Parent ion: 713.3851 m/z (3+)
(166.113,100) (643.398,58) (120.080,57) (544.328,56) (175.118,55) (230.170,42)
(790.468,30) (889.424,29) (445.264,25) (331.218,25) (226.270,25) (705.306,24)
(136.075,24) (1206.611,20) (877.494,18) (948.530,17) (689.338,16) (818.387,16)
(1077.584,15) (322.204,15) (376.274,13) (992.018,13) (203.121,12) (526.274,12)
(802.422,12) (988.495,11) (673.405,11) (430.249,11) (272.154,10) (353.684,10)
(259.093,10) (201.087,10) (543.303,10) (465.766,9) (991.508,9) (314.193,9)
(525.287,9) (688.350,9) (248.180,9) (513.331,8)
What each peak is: 120.080 immonium F; 136.075 immonium Y; 166.113 y2++; 175.118 y1+; 201.087 int. AE; 230.170 tag ion; 259.093 int. EE; 272.154 y4++; 314.193 y2-NH3+; 331.218 y2+; 353.684 y5++; 445.264 b2+; 525.287 y4-H2O+; 526.274 y4-NH3+; 543.303 y4+; 544.328 b3+; 643.398 b4+; 688.350 y5-H2O+; 689.338 y5-NH3+; 790.468 b5+; 802.422 y6-NH3+; 877.494 b6+; 948.530 b7+; 1077.584 b8+; 1206.611 b9+
Ranked matches:
#1 [TMT6plex]-SQVVFSAEELIYPDRR, secure
PTMs: a TMT 6/10/11-plex tag on the N-terminus
Share of listed intensity explained: 75%
Backbone bonds with an ion: 12 of 15
From protein: Procollagen-lysine,2-oxoglutarate 5-dioxygenase 1 (PLOD1, Q02809)
Position in protein: 122-137
Organism: Homo sapiens
Order not shown by the fragments: S1-Q2, P13-D14

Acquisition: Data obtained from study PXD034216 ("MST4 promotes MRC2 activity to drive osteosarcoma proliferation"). The analysed material came from Homo sapiens. Conditions of this sample: strain: SaOS-2; material: osteosarcoma cells; tmt mix: MST4 overexpression and empty vector control, three replicates each. Protease: trypsin. Acquisition details: instrument Orbitrap Fusion, fragmentation HCD.